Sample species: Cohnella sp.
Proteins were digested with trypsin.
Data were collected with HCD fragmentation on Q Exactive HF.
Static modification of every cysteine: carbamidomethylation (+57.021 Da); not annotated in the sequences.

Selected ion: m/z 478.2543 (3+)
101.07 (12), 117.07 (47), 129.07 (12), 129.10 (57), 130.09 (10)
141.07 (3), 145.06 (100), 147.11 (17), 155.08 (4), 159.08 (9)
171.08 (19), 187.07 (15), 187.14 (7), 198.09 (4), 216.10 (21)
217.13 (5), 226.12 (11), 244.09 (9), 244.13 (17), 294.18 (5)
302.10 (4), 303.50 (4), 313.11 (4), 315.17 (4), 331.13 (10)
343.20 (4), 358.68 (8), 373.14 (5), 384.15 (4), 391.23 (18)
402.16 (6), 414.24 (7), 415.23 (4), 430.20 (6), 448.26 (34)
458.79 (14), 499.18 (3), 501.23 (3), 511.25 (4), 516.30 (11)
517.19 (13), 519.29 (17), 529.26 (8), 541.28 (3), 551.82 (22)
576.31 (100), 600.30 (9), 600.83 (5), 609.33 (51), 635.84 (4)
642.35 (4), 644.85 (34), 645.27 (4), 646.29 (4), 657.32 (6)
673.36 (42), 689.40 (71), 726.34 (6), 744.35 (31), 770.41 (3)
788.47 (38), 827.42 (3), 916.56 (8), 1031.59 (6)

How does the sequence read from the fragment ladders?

Neutral mass 1431.741 Da (precursor m/z 478.2543, 3+).

y fragments, read from the C-terminus, starting with one water and one proton (19.018):
y1 147.11: +128.09 = K
y2 294.18: +147.07 = F
y3 391.23: +97.05 = P
y4 448.26: +57.03 = G
y5 519.29: +71.03 = A
y6 576.31: +57.02 = G
y7 689.40: +113.09 = L/I
y8 788.47: +99.07 = V
y9 916.56: +128.09 = K
y10 1031.59: +115.03 = D
From the end of the y ladder to the whole peptide (MH+): 401.16 = a stretch that the mass alone does not identify

b series read N-terminus first; origin at a proton (1.007):
b2 145.06: +144.05 = possibly G + S (order not shown)
b3 216.10: +71.04 = A
b4 331.13: +115.03 = D
b5 402.16: +71.03 = A
b6 517.19: +115.03 = D
b8 744.35: +227.16 = possibly K + V (order not shown)

Sequence with mass gaps: [144.05 Da]ADADKVLGAGPFK. L is written for L/I.

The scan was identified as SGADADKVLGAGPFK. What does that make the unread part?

- SG: calculated 144.053, observed 144.05
Its calculated mass is 1431.736 Da, and the precursor gives 1431.741.

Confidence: almost certain
Explained peaks: y1 = 147.11; y2 = 294.18; y3 = 391.23; y4 = 448.26; y5 = 519.29; y6 = 576.31; y7 = 689.40; y8 = 788.47; y9 = 916.56; y9^2 = 458.79; y10 = 1031.59; y10^2 = 516.30; y11^2 = 551.82; y12^2 = 609.33; y13^2 = 644.85; y14^2 = 673.36; b2 = 145.06; b3 = 216.10; b4 = 331.13; b5 = 402.16; b6 = 517.19; b8 = 744.35; y1-H2O = 129.10; y1-NH3 = 130.09; y13-H2O^2 = 635.84; b3-H2O = 198.09; b4-H2O = 313.11; b5-H2O = 384.15; b6-H2O = 499.18; b8-H2O = 726.34; a2 = 117.07; GA-CO internal = 101.07; GA internal = 129.07; GP internal = 155.08; AD-CO internal = 159.08; AD internal = 187.07; AGP internal = 226.12; GAD internal = 244.09; DK internal = 244.13; DAD internal = 302.10; ADK internal = 315.17; DKV internal = 343.20; ADAD internal = 373.14